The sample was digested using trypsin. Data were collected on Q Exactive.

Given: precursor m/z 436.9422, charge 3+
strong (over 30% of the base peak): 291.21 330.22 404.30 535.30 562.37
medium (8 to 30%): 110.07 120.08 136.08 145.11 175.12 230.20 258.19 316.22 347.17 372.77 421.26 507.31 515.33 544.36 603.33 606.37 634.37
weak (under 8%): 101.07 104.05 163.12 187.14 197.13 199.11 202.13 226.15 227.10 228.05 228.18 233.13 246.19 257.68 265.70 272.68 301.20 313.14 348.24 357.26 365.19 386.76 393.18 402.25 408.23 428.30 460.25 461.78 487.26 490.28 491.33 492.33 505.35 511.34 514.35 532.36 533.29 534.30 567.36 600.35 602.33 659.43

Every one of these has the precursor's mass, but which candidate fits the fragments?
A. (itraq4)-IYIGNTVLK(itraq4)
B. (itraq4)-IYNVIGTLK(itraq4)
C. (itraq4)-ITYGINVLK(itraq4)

Choice B, (itraq4)-IYNVIGTLK(itraq4). The b and y ion matches total 4 for A, 8 for B and 3 for C.

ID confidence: very strong, 99%
Peak annotations:
  291.21 y1
  535.30 b3
  404.30 y2
  562.37 y4
  634.37 b4
  145.11 cleaved tag
  544.36 y4-H2O
  258.19 b1
  136.08 immonium Y
  507.31 a3
  606.37 a4
  421.26 b2
  230.20 a1
  505.35 y3
  272.68 y4-H2O++